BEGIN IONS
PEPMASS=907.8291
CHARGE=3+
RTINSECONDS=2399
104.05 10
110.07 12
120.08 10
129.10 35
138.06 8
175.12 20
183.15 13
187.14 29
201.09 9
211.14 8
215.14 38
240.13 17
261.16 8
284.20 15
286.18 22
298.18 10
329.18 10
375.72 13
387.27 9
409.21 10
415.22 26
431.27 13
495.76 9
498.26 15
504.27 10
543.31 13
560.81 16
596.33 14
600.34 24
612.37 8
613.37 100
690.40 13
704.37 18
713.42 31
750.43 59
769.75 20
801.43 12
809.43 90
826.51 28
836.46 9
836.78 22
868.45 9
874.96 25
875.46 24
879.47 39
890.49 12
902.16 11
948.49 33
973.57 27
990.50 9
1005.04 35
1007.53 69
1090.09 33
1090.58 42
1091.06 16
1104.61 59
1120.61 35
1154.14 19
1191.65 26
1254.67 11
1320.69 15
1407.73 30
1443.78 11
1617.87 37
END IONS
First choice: TLAEKGIIFMPISEAIQEHPELVR [99%]
Precursor error: +3.1 ppm; Explained intensity: 82%; From protein: FeS assembly protein SufB (Celly_1513, F0R9K5); Precursor neutral mass: 2720.465 Da
Assigned peaks:
613.37 y5
809.43 y14++
1007.53 y8
750.43 y6
1104.61 b10
879.47 y7
215.14 b2
1617.87 y14
1120.61 y9
1005.04 y17++
948.49 y16++
1090.09 y19++
713.42 b7
1407.73 y12
187.14 a2
826.51 b8
973.57 b9
1191.65 y10
415.22 b4
874.96 y15++
600.34 b6
286.18 b3
175.12 y1
1154.14 y20++
704.37 y12++
560.81 y9++
1320.69 y11
284.20 GII internal
498.26 PISEA internal
596.33 y10++
543.31 b5
183.15 PI-CO internal
375.72 y6++
431.27 GIIF internal
801.43 b15++
110.07 immonium H
902.16 parent-NH3+++
120.08 immonium F
298.18 PIS internal
104.05 immonium M
504.27 y8++
329.18 AEK internal
201.09 AE internal
990.50 y8-NH3
495.76 y8-NH3++
387.27 y3
261.16 IF internal
211.14 PI internal

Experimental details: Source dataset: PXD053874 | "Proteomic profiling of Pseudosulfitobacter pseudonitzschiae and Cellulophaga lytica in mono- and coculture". Organisms in this study: Cellulophaga lytica and Pseudosulfitobacter pseudonitzschiae. Recorded for this sample: material: cells from agar colonies; medium: RMAR agar (1.2% agar). Proteins were cut into peptides with trypsin. The measurements used Orbitrap Exploris 480 as the mass spectrometer and HCD for fragmentation.